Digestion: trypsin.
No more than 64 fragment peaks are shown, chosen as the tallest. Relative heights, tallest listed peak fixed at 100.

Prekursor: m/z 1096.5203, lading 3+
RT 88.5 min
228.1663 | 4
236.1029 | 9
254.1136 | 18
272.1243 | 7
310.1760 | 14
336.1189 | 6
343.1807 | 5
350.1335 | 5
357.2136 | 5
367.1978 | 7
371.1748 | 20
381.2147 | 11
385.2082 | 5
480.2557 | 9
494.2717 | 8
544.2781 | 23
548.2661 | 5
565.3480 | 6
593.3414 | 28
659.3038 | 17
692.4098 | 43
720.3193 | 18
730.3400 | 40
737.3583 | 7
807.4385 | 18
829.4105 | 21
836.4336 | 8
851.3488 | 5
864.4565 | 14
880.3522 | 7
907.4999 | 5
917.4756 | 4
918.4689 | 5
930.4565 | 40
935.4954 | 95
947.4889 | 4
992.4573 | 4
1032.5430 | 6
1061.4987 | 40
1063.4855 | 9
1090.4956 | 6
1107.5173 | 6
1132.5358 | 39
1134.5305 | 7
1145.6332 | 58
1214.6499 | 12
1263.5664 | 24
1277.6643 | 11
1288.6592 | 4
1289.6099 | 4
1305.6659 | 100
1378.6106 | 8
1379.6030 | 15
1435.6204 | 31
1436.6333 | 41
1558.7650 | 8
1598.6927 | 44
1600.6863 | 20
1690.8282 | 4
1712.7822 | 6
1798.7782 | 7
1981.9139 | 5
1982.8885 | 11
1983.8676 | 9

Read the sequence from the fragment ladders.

Converting the precursor at m/z 1096.5203 (3+) to neutral mass gives 3286.539 Da.

y ladder as read from the C-terminus, with water plus a proton (19.018) as the base:
y2 310.1760: +291.1582 = a gap, perhaps K + Y
y3 381.2147: +71.0387 = A
y4 544.2781: +163.0634 = Y
y5 659.3038: +115.0257 = D
y6 730.3400: +71.0362 = A
y7 829.4105: +99.0705 = V
y8 930.4565: +101.0460 = T
y9 1061.4987: +131.0422 = M
y10 1132.5358: +71.0371 = A
y11 1263.5664: +131.0306 = M
y12 1378.6106: +115.0442 = D
y13 1435.6204: +57.0098 = G
y14 1598.6927: +163.0723 = Y
y(n) 1982.8885: +384.1958 = a gap, not read here
Interval from the last y ion to the full peptide (MH+): 1304.66 = a gap, not read here

b series read N-terminus first; origin at a proton (1.007):
b(n) 480.2557: +479.2484 = a gap, not read here
b(n) 593.3414: +113.0857 = L/I
b(n) 692.4098: +99.0684 = V
b(n) 807.4385: +115.0287 = tentatively D
b(n) 864.4565: +57.0180 = G
b(n) 935.4954: +71.0389 = A
b(n) 1032.5430: +97.0476 = P
b(n) 1145.6332: +113.0902 = L/I
b(n) 1305.6659: +160.0327 = C(+57.02)

These steps get as far as (479.2484 Da)LV(115.0287 Da)GAPLC[Carbamidomethyl](384.1958 Da)YGDMAMTVADYA(291.1582 Da), leaving the gaps open. Each L may be isoleucine.

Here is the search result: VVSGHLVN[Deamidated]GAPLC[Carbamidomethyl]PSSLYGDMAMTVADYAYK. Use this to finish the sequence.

VVSGH weighs 479.249, for the gap of 479.2484.
N[Deamidated] weighs 115.027, for the gap of 115.0287.
PSSL weighs 384.201, for the gap of 384.1958.
YK weighs 291.158, for the gap of 291.1582.
Its calculated mass is 3286.535 Da, and the precursor gives 3286.539.

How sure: 99%
Ion assignments: int. VN[Deamidated]G at 272.1243, y2 at 310.1760, int. YGD at 336.1189, int. ADY at 350.1335, int. PLC[Carbamidomethyl] at 371.1748, y3 at 381.2147, int. LVN[Deamidated]G at 385.2082, b5 at 480.2557, y4 at 544.2781, a6 at 565.3480, b6 at 593.3414, y5 at 659.3038, b7 at 692.4098, y6 at 730.3400, b8 at 807.4385, y7 at 829.4105, b17-H2O 2+ at 836.4336, b9 at 864.4565, a10 at 907.4999, b10-H2O at 917.4756, b10-NH3 at 918.4689, y8 at 930.4565, b10 at 935.4954, b11 at 1032.5430, y9 at 1061.4987, y10 at 1132.5358, b12 at 1145.6332, y11 at 1263.5664, a13 at 1277.6643, b13 at 1305.6659, y12 at 1378.6106, y13 at 1435.6204, y13 13C at 1436.6333, b16-H2O at 1558.7650, y14 at 1598.6927, y18 at 1982.8885